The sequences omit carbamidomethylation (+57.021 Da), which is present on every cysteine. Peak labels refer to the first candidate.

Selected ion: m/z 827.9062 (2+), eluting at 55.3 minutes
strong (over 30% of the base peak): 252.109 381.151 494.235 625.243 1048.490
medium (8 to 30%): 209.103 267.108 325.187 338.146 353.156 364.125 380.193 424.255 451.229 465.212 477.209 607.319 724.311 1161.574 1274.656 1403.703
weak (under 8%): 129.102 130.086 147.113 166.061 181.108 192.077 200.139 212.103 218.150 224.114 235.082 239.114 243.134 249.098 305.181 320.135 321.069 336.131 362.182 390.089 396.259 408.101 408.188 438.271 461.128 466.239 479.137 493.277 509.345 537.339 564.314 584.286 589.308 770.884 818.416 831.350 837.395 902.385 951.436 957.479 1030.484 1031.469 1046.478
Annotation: 129.102 [y(1)-H2O], 130.086 [y(1)-NH3], 147.113 [y(1)], 200.139 [y(2)-H2O], 212.103 [internal PN], 218.150 [y(2)], 224.114 [a(2)], 239.114 [internal HE-CO], 243.134 [internal EI], 249.098 [internal HE-H2O], 252.109 [b(2)], 267.108 [internal HE], 305.181 [y(3)], 321.069 [internal CC], 325.187 [internal LPN], 353.156 [a(3)], 362.182 [internal HEI-H2O], 380.193 [internal HEI], 381.151 [b(3)], 390.089 [internal CCS-H2O], 408.101 [internal CCS], 424.255 [internal PNLV], 438.271 [internal ILPN], 465.212 [y(4)], 466.239 [a(4)], 479.137 [internal CCSA], 493.277 [internal HEIL], 494.235 [b(4)], 584.286 [internal PNLVC], 589.308 [b(5)-H2O], 607.319 [b(5)], 625.243 [y(5)], 724.311 [y(6)], 770.884 [y(13)++], 818.416 [b(7)], 837.395 [y(7)], 951.436 [y(8)], 1030.484 [y(9)-H2O], 1031.469 [y(9)-NH3], 1048.490 [y(9)], 1161.574 [y(10)], 1274.656 [y(11)], 1403.703 [y(12)]
Suggested sequence: (carb)-AHEILPNLVCCSAK
Confidence in the match: high, 99%
Modifications: carbamylation on the N-terminus
Theoretical neutral mass: 1653.7967 Da
Mass error: +0.7 ppm
Intensity explained: 82%
Cleavages seen: 13 of 13
Protein match: T-complex protein 1 subunit theta (CCT8, P50990)
Location: 139-152
Species: Homo sapiens
Measured neutral mass: 1653.798 Da

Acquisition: Sample source (organism): Homo sapiens. Sample details: clinical group: histologically normal; time: adult; material: CD4+ T cells; extract: basic reversed-phase peptide fractionation; method: basic reversed-phase fractionation, LTQ Orbitrap Elite; fraction: 13. The digestion used trypsin. Fragmentation was done with HCD.